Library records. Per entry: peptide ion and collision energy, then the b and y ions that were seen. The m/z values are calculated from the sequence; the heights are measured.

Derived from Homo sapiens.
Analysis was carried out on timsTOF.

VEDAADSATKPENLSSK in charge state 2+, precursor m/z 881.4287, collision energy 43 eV
<pre>
[344.145,100] (b_3)
[486.219,72] (b_5)
[601.246,7] (b_6)
[688.278,6] (b_7)
[759.316,53] (b_8)
[774.399,60] (y_7)
[902.494,39] (y_8)
[988.458,17] (b_10)
[1003.542,36] (y_9)
[1074.579,15] (y_10)
[1161.611,40] (y_11)
[1214.554,32] (b_12)
[1276.638,72] (y_12)
</pre>

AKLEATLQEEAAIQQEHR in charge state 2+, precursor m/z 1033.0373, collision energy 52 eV
<pre>
[312.178,100] (y_2)
[442.266,88] (b_4)
[569.279,67] (y_4)
[697.338,52] (y_5)
[810.422,87] (y_6)
[952.496,79] (y_8)
[1368.737,71] (b_13)
[1623.808,67] (y_14)
</pre>

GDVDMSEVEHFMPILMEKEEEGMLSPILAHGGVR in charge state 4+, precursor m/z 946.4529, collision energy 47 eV
<pre>
[272.124,6] (b_3)
[387.151,48] (b_4)
[388.230,35] (y_4)
[460.277,61] (y_9(2+))
[503.793,42] (y_10(2+))
[518.192,39] (b_5)
[525.289,100] (y_5)
[560.335,69] (y_11(2+))
[596.326,53] (y_6)
[605.224,35] (b_6)
[654.366,49] (y_13(2+))
[689.276,35] (b_12(2+))
[709.410,25] (y_7)
[734.266,30] (b_7)
[783.409,71] (y_15(2+))
[822.494,24] (y_8)
[833.335,11] (b_8)
[911.978,43] (y_17(2+))
[919.547,48] (y_9)
[962.377,14] (b_9)
[976.499,37] (y_18(2+))
[1006.579,36] (y_10)
[1042.019,51] (y_19(2+))
[1098.561,66] (y_20(2+))
[1109.497,38] (b_19(2+))
[1119.663,11] (y_11)
[1203.630,25] (y_22(2+))
[1250.704,22] (y_12)
[1267.050,68] (b_22(2+))
[1377.545,42] (b_12)
[1474.598,32] (b_13)
</pre>

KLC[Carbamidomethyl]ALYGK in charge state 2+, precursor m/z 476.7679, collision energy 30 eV
<pre>
[204.134,100] (y_2)
[367.198,42] (y_3)
[473.254,8] (b_4)
[480.282,88] (y_4)
[586.338,53] (b_5)
[711.349,17] (y_6)
[824.433,41] (y_7)
</pre>

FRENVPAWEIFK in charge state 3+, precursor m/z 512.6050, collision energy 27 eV
<pre>
[294.181,54] (y_2)
[304.177,55] (b_2)
[407.265,65] (y_3)
[433.219,32] (b_3)
[445.742,100] (y_7(2+))
[500.754,59] (b_8(2+))
[536.308,6] (y_4)
[547.262,87] (b_4)
[646.331,75] (b_5)
[722.387,52] (y_5)
[793.424,71] (y_6)
[814.421,59] (b_7)
[890.477,49] (y_7)
</pre>

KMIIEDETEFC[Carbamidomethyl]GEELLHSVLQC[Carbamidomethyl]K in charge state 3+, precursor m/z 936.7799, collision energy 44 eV
<pre>
[307.143,90] (y_2)
[373.227,21] (b_3)
[435.202,53] (y_3)
[486.311,28] (b_4)
[492.768,47] (y_8(2+))
[548.286,40] (y_4)
[549.310,64] (y_9(2+))
[613.832,45] (y_10(2+))
[615.353,39] (b_5)
[706.864,64] (y_12(2+))
[734.387,82] (y_6)
[786.879,39] (y_13(2+))
[791.842,100] (b_13(2+))
[856.363,57] (b_14(2+))
[859.423,53] (b_7)
[860.413,42] (y_14(2+))
[871.445,60] (y_7)
[960.471,35] (b_8)
[984.530,46] (y_8)
[1037.977,74] (b_17(2+))
[1081.493,54] (b_18(2+))
[1089.513,30] (b_9)
[1097.493,64] (y_18(2+))
[1097.614,36] (y_9)
[1131.027,37] (b_19(2+))
[1162.015,60] (y_19(2+))
[1187.569,32] (b_20(2+))
[1218.557,71] (y_20(2+))
[1226.656,41] (y_10)
[1275.099,32] (y_21(2+))
</pre>

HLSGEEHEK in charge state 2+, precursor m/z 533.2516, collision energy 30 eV
<pre>
[276.155,34] (y_2)
[395.204,48] (b_4)
[413.214,89] (y_3)
[524.246,91] (b_5)
[542.257,84] (y_4)
[653.289,38] (b_6)
[671.299,70] (y_5)
[728.321,100] (y_6)
[790.348,70] (b_7)
[815.353,54] (y_7)
[919.390,29] (b_8)
[928.437,70] (y_8)
</pre>